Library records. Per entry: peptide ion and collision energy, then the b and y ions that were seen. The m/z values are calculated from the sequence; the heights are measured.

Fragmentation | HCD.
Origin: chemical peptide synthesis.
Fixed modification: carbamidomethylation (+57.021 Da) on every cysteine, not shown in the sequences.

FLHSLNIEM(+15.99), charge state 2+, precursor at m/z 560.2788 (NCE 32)
166.0532 999 y(1)
243.1290 10 b(4)^2+
295.0958 130 y(2)
356.6925 20 b(6)^2+
398.2187 290 b(3)
408.1799 30 y(3)
485.2507 140 b(4)
598.3348 130 b(5)
712.3777 539 b(6)
825.4617 320 b(7)
859.3978 10 y(7)
954.5043 150 b(8)

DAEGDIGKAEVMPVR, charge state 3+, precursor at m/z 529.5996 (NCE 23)
175.1190 10 y(1)
186.1237 50 y(3)^2+
187.0713 380 b(2)
251.6440 40 y(4)^2+
316.1139 120 b(3)
371.2401 300 y(3)
465.2655 10 y(8)^2+
488.1623 40 b(5)
493.7762 180 y(9)^2+
502.2806 160 y(4)
543.2591 40 b(11)^2+
550.3182 190 y(10)^2+
601.2464 30 b(6)
601.3490 110 y(5)
607.8317 150 y(11)^2+
636.3425 989 y(12)^2+
700.8638 999 y(13)^2+
730.3916 30 y(6)
801.4287 80 y(7)
857.4000 10 b(9)
986.4425 60 b(10)
1085.5110 50 b(11)

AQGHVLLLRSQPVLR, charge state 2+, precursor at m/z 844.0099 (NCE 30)
175.1190 999 y(1)
200.1030 80 b(2)
288.2030 80 y(2)
394.1833 440 b(4)
484.3242 270 y(4)
493.2518 519 b(5)
597.8877 40 y(10)^2+
602.3515 140 b(11)^2+
606.3358 280 b(6)
612.3828 100 y(5)
647.4219 70 y(11)^2+
650.8779 80 b(12)^2+
699.4148 310 y(6)
700.4120 290 b(13)^2+
715.9514 100 y(12)^2+
719.4199 200 b(7)
744.4621 140 y(13)^2+
756.9541 140 b(14)^2+
808.4914 70 y(14)^2+
832.5040 120 b(8)
855.5159 40 y(7)
968.6000 70 y(8)
988.6050 90 b(9)
1075.6371 30 b(10)
1203.6957 200 b(11)
1399.8169 40 b(13)
1512.9009 370 b(14)

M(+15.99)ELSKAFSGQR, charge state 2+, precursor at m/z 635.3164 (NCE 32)
175.1190 104 y(1)
277.0853 520 b(2)
360.1990 83 y(3)
390.1693 416 b(3)
397.2194 83 y(7)^2+
440.7354 125 y(8)^2+
447.2310 229 y(4)
477.2014 62 b(4)
497.2774 270 y(9)^2+
561.7988 83 y(10)^2+
594.2994 624 y(5)
605.2963 21 b(5)
665.3365 999 y(6)
676.3334 62 b(6)
793.4315 416 y(7)
880.4636 978 y(8)
993.5476 395 y(9)
1122.5902 62 y(10)

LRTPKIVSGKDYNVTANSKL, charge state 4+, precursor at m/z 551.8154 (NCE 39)
132.1019 290 y(1)
186.1237 260 b(3)^2+
260.1969 290 y(2)
270.1924 200 b(2)
298.6976 120 b(5)^2+
347.2289 210 y(3)
355.2396 270 b(6)^2+
371.2401 310 b(3)
404.7738 100 b(7)^2+
453.5979 30 b(12)^3+
461.2718 150 y(4)
532.3090 190 y(5)
540.8480 60 b(10)^2+
558.3176 30 b(15)^3+
596.3879 999 b(5)
598.3615 150 b(11)^2+
633.3566 340 y(6)
679.8932 100 b(12)^2+
698.8570 40 y(13)^2+
709.4719 210 b(6)
732.4250 70 y(7)
736.9146 130 b(13)^2+
748.3912 30 y(14)^2+
786.4489 40 b(14)^2+
808.5403 110 b(7)
846.4680 50 y(8)
952.5938 40 b(9)
1124.5582 30 y(10)

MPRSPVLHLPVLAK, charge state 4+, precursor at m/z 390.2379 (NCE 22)
147.1128 30 y(1)
218.1499 20 y(2)
264.1812 110 y(5)^2+
306.8375 10 b(8)^3+
320.7232 10 y(6)^2+
331.2340 40 y(3)
344.5321 10 b(9)^3+
389.2527 30 y(7)^2+
430.3024 20 y(4)
443.9503 10 y(12)^3+
445.7947 10 y(8)^2+
459.7525 190 b(8)^2+
476.3013 999 y(13)^3+
516.2946 50 b(9)^2+
527.3552 180 y(5)
614.3552 30 b(11)^2+
640.4392 30 y(6)
777.4981 10 y(7)
781.4389 50 b(7)

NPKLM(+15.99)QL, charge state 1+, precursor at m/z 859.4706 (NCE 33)
212.1030 180 b(2)
260.1605 130 y(2)
340.1979 549 b(3)
407.1959 190 y(3)
453.2820 999 b(4)
520.2800 140 y(4)
600.3174 240 b(5)
648.3749 400 y(5)
728.3760 190 b(6)
745.4277 519 y(6)

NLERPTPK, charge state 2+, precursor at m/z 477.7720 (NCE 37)
147.1128 290 y(1)
228.1343 220 b(2)
244.1656 889 y(2)
299.6872 50 y(5)^2+
345.2133 40 y(3)
356.1928 20 b(6)^2+
357.1768 60 b(3)
364.2085 10 y(6)^2+
420.7505 150 y(7)^2+
442.2660 80 y(4)
513.2780 280 b(4)
598.3671 280 y(5)
610.3307 50 b(5)
711.3784 749 b(6)
727.4097 999 y(6)
808.4312 20 b(7)
840.4938 280 y(7)

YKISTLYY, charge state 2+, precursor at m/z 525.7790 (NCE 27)
182.0812 999 y(1)
292.1656 120 b(2)
345.1445 659 y(2)
353.7103 20 b(6)^2+
405.2496 70 b(3)
492.2816 50 b(4)
559.2762 10 y(4)
593.3293 110 b(5)
706.4134 619 b(6)
759.3923 20 y(6)
869.4767 440 b(7)
887.4873 60 y(7)

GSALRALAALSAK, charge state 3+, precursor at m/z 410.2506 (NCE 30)
145.0608 170 b(2)
147.1128 160 y(1)
218.1499 120 y(2)
305.1819 280 y(3)
418.2660 200 y(4)
450.7849 110 y(9)^2+
485.2831 90 b(5)
489.3031 280 y(5)
507.3269 509 y(10)^2+
542.8455 999 y(11)^2+
556.3202 160 b(6)
560.3402 310 y(6)
669.4042 60 b(7)
740.4413 50 b(8)
811.4785 40 b(9)